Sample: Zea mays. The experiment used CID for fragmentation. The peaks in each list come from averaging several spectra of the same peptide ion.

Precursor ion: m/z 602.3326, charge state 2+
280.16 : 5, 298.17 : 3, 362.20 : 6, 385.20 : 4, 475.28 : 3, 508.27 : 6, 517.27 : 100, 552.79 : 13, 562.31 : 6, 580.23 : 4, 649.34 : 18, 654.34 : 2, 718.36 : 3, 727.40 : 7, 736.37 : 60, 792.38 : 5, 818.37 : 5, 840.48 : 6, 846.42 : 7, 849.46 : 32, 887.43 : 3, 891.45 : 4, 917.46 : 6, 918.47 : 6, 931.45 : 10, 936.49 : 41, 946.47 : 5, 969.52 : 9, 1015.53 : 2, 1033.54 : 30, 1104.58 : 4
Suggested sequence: VAPSISSSLSQK - 99%
PTMs: none; Chemical formula: C51H90N14O19; Backbone bonds with an ion: 9 of 11; Order not fixed by the main ion series: S10-K12
What each peak is: 362.20 = y3, 475.28 = y4, 562.31 = y5, 649.34 = y6, 736.37 = y7, 849.46 = y8, 936.49 = y9, 1033.54 = y10, 517.27 = y10(2+), 1104.58 = y11, 552.79 = y11(2+), 718.36 = y7-H2O, 918.47 = y9-H2O, 1015.53 = y10-H2O, 508.27 = y10-H2O(2+), 280.16 = internal PSI-H2O, 298.17 = internal PSI, 385.20 = internal PSIS